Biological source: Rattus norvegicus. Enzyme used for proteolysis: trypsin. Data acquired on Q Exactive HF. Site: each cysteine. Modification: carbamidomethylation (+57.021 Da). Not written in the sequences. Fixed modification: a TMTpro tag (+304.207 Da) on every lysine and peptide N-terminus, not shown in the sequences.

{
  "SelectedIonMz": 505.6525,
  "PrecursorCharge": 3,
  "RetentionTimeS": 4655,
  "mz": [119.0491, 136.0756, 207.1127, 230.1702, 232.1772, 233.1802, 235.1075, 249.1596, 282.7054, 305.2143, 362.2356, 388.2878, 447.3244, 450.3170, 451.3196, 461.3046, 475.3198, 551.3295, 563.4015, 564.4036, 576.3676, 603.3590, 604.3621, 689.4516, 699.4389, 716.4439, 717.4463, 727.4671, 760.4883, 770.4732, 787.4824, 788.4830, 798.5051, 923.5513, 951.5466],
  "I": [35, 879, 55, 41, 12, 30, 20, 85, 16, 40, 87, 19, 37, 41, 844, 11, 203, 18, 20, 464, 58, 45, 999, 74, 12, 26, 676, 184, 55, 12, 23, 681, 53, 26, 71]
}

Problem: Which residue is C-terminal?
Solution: Lysine (K).

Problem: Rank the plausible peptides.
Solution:
- GIELAYLK, confident

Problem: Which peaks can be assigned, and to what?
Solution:
- imm(Y), 136.0756
- int AY-CO, 207.1127
- int AY, 235.1075
- y2²⁺, 282.7054
- tag ion, 305.2143
- b1, 362.2356
- a2, 447.3244
- y1, 451.3196
- b2, 475.3198
- y2, 564.4036
- a3, 576.3676
- b3, 604.3621
- a4, 689.4516
- b4-H2O, 699.4389
- b4, 717.4463
- y3, 727.4671
- a5, 760.4883
- b5-H2O, 770.4732
- b5, 788.4830
- y4, 798.5051
- a6, 923.5513
- b6, 951.5466